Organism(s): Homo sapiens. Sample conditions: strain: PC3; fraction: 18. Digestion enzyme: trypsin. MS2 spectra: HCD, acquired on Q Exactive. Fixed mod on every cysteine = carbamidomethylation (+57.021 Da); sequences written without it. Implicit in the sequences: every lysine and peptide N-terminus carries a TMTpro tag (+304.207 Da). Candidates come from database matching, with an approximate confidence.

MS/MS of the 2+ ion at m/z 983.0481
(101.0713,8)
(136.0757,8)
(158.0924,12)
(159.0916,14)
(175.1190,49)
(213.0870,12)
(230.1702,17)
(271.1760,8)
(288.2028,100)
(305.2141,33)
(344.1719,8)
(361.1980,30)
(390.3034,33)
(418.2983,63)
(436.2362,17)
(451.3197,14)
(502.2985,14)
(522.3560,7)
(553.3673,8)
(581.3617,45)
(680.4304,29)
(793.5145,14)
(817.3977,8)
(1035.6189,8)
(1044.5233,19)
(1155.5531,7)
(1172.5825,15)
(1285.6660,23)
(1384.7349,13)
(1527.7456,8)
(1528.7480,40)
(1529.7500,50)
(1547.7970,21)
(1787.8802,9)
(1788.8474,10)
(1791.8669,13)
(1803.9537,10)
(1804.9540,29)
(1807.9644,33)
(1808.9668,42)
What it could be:
#1 LYVLQGGLAQQEWR: 99%
Elemental formula: C84[13C]7H142N22[15N]2O24
Matched intensity: 52%
Cleavages seen: 9 of 13
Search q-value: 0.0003
Protein match: Proteasome activator complex subunit 4 (PSME4, Q14997)
Residues: 1465-1478
Taxon: Homo sapiens
Order not shown by the fragments: A9-E12
Matched peaks:
101.0713,imm(Q)
136.0757,imm(Y)
158.0924,y1-NH3
159.0916,imm(W)
175.1190,y1
305.2141,cleaved tag
344.1719,y2-NH3
361.1980,y2
390.3034,a1
418.2983,b1
553.3673,a2
581.3617,b2
680.4304,b3
793.5145,b4
817.3977,y6
1035.6189,b7
1044.5233,y9
1155.5531,y10-NH3
1172.5825,y10
1285.6660,y11
1384.7349,y12
1547.7970,y13